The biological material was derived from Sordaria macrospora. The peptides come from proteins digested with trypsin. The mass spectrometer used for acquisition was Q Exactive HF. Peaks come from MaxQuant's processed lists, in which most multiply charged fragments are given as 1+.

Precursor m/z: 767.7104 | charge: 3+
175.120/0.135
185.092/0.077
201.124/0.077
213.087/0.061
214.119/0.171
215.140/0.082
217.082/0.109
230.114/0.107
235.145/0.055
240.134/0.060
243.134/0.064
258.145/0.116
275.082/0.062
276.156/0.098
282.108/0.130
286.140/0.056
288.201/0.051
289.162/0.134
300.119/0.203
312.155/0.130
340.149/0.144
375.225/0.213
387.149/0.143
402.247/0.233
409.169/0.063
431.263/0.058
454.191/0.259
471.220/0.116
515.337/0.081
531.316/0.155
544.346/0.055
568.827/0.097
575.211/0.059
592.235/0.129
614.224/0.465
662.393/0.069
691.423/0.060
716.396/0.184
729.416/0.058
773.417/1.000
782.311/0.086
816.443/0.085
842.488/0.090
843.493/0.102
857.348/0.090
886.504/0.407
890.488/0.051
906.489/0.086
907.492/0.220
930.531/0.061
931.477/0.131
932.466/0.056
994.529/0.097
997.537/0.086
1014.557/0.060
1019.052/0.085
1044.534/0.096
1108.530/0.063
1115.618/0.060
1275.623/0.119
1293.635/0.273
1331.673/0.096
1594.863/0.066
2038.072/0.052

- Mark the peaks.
  y2+ +EK = 276.156; y3+ +V = 375.225; y5+ +GV = 531.316; y7+ +GQ = 716.396; y8+ +G = 773.417; y9+ +L = 886.504; y10+ +Q = 1014.557; y11+ +T = 1115.618; y13+ +SE = 1331.673; b3+ +(-17.03)-QEV = 340.149; b4+ +N = 454.191; b5+ +C(+57.02) = 614.224; b8+ +SVG = 857.348; y2-H2O+ = 258.145; y10-NH3+ = 997.537; b7-H2O+ = 782.311; a2+ = 213.087; a3+ = 312.155; internal LS = 201.124; internal VN = 214.119; internal SE = 217.082; internal TQ = 230.114; internal NC(+57.02) = 275.082

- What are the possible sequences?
  (-17.03)-QEVNC(+57.02)SVGLSETQLGGQGVVEK
How sure: near certain, 99%

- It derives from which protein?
  Amine oxidase (SMACR_08598, A0A8S8ZVK4), residues 713 to 734.